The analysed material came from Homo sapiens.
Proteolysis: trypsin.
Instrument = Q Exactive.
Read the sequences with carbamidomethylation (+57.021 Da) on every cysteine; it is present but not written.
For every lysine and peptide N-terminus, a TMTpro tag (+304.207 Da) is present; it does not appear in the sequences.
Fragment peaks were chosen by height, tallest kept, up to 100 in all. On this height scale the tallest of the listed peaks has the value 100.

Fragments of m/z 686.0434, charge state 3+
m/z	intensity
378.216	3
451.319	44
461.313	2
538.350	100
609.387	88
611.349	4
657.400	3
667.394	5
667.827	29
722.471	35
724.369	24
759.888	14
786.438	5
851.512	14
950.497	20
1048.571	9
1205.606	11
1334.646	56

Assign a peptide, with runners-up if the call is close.
RNVESGEEELASK 99%

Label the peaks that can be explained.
{"y1+": 451.32, "b1+": 461.31, "y2+": 538.35, "y3+": 609.39, "b3-NH3+": 657.40, "b9++": 667.83, "y4+": 722.47, "b10++": 724.37, "b11++": 759.89, "b4-NH3+": 786.44, "y5+": 851.51, "b8+": 1205.61, "b9+": 1334.65}

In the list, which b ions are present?
b1, b8, b9, b10 and b11.

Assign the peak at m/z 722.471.
The peak at m/z 722.471 is the ion y4+, which here means the last 4 residues (LASK), charge 1+.

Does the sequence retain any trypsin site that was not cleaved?
The count is 1, after R1.

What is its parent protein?
Serine/threonine-protein phosphatase PGAM5, mitochondrial (PGAM5, Q96HS1), residues 76 to 88.